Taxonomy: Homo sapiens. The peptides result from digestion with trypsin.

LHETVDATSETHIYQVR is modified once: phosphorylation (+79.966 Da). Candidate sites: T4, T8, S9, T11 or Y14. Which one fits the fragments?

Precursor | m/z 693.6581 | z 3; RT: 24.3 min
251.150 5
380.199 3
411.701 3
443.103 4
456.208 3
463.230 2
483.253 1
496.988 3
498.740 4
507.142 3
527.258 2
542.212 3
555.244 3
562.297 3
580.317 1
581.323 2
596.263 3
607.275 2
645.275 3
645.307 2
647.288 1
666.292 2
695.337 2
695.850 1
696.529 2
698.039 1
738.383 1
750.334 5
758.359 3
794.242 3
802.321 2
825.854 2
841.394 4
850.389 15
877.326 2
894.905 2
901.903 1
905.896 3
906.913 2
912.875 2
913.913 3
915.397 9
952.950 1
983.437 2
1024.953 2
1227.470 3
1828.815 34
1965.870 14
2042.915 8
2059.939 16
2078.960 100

Modified at Y14: LHETVDATSETHIY[+79.9663]QVR. The assignment to Y14 agrees with y4 at 645.275 and y5 at 758.359, while the assignment to T11 does not. Take y7 2+ at 498.740, y4 at 645.275 and y5 at 758.359: this evidence fits Y14 and not S9. The signal assigned to y7 2+ at 498.740, y4 at 645.275 and y5 at 758.359 is compatible with Y14 and not with T8.

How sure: 99%
Fragment ions: {"y4": 645.275, "y5": 758.359, "y7 2+": 498.740, "y12 2+": 750.334, "y14 2+": 850.389, "y15": 1828.815, "y16": 1965.870, "y16 2+": 983.437, "b2": 251.150, "b3": 380.199, "b5": 580.317, "b6": 695.337, "y14-H2O 2+": 841.394, "y15-H2O 2+": 905.896, "b4-H2O": 463.230, "b5-H2O": 562.297, "parent": 2078.960}